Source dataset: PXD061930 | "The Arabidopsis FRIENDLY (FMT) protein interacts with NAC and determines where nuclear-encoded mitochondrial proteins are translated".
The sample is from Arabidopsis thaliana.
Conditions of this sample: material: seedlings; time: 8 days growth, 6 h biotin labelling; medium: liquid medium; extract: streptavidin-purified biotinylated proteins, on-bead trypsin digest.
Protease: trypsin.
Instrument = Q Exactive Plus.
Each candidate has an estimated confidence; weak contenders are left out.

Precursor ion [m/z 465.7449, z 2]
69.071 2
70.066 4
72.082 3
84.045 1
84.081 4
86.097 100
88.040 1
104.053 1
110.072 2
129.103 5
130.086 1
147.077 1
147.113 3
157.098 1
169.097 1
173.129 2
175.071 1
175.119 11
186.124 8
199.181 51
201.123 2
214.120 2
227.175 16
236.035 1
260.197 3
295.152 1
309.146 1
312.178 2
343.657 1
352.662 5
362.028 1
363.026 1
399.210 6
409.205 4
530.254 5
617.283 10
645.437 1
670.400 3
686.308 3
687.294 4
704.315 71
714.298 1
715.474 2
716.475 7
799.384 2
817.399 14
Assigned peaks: 175.119 is y1 | 312.178 is y2 | 399.210 is y3 | 530.254 is y4 | 617.283 is y5 | 309.146 is y5²⁺ | 704.315 is y6 | 352.662 is y6²⁺ | 817.399 is y7 | 409.205 is y7²⁺ | 227.175 is b2 | 295.152 is y2-NH3 | 686.308 is y6-H2O | 687.294 is y6-NH3 | 343.657 is y6-H2O²⁺ | 799.384 is y7-H2O | 199.181 is a2 | 147.077 is int(SS-CO) | 173.129 is int(LS-CO) | 175.071 is int(SS) | 201.123 is int(LS) | 86.097 is imm. L/I | 104.053 is imm. M | 110.072 is imm. H
Putative IDs:
1. ILSSMSHR | 99%
Mods: none | Molecular formula: C38H67N13O12S | Calculated mass: 929.4753 Da | Precursor mass error: -0.0 ppm | Protein: Soluble inorganic pyrophosphatase 4 (PPA4, Q9LFF9) | Residues: 26-33 | Order taken from the database: none